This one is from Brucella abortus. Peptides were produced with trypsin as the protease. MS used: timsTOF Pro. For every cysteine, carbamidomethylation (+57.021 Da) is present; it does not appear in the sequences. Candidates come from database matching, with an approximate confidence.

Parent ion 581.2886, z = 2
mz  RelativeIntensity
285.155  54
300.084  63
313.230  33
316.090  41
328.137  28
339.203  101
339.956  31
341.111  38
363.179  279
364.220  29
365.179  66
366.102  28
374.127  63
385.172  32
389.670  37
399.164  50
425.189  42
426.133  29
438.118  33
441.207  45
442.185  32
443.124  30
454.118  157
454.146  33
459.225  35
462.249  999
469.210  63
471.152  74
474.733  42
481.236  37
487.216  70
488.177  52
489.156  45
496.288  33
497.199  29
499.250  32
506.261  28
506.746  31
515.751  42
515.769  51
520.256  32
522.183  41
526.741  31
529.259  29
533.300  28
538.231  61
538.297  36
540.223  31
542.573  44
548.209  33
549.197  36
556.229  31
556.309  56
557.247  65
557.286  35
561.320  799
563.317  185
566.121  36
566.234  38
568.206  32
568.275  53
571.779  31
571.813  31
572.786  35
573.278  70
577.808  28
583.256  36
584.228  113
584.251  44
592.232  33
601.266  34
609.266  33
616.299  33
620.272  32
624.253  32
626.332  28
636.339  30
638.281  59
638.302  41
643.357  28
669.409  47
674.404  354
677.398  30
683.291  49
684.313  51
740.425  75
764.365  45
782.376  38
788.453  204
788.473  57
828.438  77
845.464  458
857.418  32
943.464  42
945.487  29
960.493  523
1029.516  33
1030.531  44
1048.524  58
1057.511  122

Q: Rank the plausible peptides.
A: NSDGNLVVMGR [99%]

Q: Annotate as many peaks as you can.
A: 285.155 is internal GNL, 300.084 is b3-NH3, 363.179 is y3, 374.127 is b4, 462.249 is y4, 471.152 is b5-NH3, 488.177 is b5, 515.751 is y10-NH3^2, 561.320 is y5, 583.256 is b6-H2O, 584.228 is b6-NH3, 601.266 is b6, 674.404 is y6, 683.291 is b7-NH3, 782.376 is b8-NH3, 788.453 is y7, 828.438 is y8-NH3, 845.464 is y8, 943.464 is y9-NH3, 960.493 is y9, 1029.516 is y10-H2O